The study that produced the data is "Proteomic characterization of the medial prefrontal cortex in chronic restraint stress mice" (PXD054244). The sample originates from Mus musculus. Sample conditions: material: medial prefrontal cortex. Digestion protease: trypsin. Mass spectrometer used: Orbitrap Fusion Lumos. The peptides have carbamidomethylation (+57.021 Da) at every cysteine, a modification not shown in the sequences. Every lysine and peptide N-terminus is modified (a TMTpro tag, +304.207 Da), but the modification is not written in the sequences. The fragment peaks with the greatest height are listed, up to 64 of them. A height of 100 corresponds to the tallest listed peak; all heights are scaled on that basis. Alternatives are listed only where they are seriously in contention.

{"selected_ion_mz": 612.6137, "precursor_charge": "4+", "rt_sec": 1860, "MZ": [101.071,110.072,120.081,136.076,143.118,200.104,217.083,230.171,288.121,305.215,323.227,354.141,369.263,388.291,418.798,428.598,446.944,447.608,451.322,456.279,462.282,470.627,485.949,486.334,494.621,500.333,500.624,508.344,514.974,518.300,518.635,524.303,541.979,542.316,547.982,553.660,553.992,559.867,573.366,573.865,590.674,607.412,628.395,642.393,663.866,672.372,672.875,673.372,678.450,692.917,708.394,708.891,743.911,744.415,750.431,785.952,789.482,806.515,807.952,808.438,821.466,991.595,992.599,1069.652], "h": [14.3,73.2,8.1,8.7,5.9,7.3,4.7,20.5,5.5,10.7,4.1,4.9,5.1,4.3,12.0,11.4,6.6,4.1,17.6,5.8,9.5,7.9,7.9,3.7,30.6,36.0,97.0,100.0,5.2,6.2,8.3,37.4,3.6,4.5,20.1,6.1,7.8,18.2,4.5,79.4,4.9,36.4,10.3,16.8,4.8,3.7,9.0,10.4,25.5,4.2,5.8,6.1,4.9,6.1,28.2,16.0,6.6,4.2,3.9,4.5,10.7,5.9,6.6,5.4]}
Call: KVYFHTDAAQAVGK - 99%
Formula: C94[13C]21H182N22[15N]6O29
Mass error: +4.2 ppm
Share of listed intensity explained: 74%
Cleavages seen: 13 of 13
Residues whose order the peaks leave open: none
Fragment matches:
101.071	immonium Q
110.072	immonium H
120.081	immonium F
136.076	immonium Y
200.104	int AQ
217.083	int TD
288.121	int TDA
305.215	tag ion
354.141	int HTD
369.263	b1(2+)
418.798	b2(2+)
428.598	b5(3+)
451.322	y1
462.282	b6(3+)
500.333	b3(2+)
500.624	b7(3+)
508.344	y2
524.303	b8(3+)
547.982	b9(3+)
573.865	b4(2+)
590.674	b10(3+)
607.412	y3
642.393	b5(2+)
678.450	y4
692.917	b6(2+)
750.431	b7(2+)
785.952	b8(2+)
789.482	y5-NH3
806.515	y5
821.466	b9(2+)